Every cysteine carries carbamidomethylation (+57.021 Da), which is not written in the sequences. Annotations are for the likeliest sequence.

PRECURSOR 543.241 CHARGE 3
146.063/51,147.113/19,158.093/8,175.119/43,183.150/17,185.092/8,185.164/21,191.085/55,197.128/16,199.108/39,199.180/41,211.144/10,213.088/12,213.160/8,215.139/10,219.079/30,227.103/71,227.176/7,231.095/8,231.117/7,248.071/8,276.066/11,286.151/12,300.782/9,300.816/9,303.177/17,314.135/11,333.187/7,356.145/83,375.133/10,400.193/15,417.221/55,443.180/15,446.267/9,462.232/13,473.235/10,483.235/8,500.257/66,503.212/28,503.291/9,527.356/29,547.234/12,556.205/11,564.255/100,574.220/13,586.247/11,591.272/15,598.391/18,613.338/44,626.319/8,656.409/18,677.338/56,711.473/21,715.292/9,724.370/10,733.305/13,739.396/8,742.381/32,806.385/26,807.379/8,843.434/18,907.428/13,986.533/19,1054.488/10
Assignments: y1 at 175.12 | y2 at 303.18 | y3 at 417.22 | y4 at 564.26 | y5 at 677.34 | y6 at 806.39 | y7 at 907.43 | y8 at 1054.49 | b2 at 219.08 | b5 at 574.22 | y1-NH3 at 158.09 | y2-NH3 at 286.15 | y3-NH3 at 400.19 | y4-CH4SO at 500.26 | y4-NH3 at 547.23 | y5-CH4SO at 613.34 | y6-CH4SO at 742.38 | y7-CH4SO at 843.43 | b5-H2O at 556.21 | a2 at 191.09 | internal SPE at 314.14 | internal PEE at 356.15 | internal SPEE at 443.18 | internal PEEF at 503.21 | internal PEEFTE at 733.31
Top candidate: MSPEEFTEIM[+15.9949]NQR
ID confidence: 99%
Modified residues: oxidation on M10; Molecular formula: C67H106N18O25S2; Intensity explained: 56%; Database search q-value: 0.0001; Organism: Rattus norvegicus; Neutral mass: 1626.701 Da

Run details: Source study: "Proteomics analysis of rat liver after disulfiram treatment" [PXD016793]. Species of origin: Rattus norvegicus. Conditions of this sample: strain: Sprague-Dawley; material: liver; treatment: disulfiram; dose: 100 mg/kg body weight; medium: standard diet; time: 12 weeks. The peptides result from digestion with trypsin. Which instrument and fragmentation? Q Exactive and HCD.